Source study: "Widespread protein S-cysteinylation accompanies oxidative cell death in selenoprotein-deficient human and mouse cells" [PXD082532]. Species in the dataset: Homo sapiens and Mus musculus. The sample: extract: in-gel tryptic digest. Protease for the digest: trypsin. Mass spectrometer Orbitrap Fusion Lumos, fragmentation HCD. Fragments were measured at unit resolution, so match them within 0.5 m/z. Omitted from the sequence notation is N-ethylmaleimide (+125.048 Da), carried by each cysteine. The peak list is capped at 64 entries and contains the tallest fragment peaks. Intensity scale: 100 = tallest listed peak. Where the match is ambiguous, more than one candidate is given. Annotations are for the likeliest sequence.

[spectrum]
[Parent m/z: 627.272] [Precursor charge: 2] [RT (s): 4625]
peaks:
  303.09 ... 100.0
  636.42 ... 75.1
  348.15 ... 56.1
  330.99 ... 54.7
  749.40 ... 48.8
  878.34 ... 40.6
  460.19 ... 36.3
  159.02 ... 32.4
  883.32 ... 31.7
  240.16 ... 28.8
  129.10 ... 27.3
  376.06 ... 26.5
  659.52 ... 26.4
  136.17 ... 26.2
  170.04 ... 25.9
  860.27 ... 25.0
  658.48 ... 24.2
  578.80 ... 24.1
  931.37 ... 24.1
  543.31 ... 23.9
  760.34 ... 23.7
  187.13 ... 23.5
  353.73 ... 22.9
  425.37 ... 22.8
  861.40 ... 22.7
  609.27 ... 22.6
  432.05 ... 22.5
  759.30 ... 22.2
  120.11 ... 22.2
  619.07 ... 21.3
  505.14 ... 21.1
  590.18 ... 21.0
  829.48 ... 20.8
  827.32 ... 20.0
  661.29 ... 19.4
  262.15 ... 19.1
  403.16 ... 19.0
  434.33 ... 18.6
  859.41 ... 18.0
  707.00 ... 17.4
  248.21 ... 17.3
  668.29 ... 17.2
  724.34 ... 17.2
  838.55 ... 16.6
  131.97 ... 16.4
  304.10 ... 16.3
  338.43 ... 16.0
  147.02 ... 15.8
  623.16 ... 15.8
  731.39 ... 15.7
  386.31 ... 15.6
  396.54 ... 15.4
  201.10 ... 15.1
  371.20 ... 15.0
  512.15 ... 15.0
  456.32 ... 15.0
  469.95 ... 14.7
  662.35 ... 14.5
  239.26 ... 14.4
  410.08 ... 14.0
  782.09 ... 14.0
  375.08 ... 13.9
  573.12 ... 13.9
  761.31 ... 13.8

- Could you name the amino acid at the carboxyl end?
  That is lysine (K).

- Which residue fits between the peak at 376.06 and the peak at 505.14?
  The gap is 129.08, which matches glutamate (E), residue mass 129.04.

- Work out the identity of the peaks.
  147.02 (y1 +K), 248.21 (y2 +T), 434.33 (y4 +AD), 636.42 (y6 +SD), 749.40 (y7 +I), 878.34 (y8 +E), 376.06 (b2 +CF), 505.14 (b3 +E), 129.10 (y1-H2O), 731.39 (y7-H2O), 201.10 (a1), 348.15 (a2), 590.18 (a4), 120.11 (imm. F)

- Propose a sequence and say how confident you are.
    CFEISDADTK [very strong]

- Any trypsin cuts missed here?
  Missed sites: 0.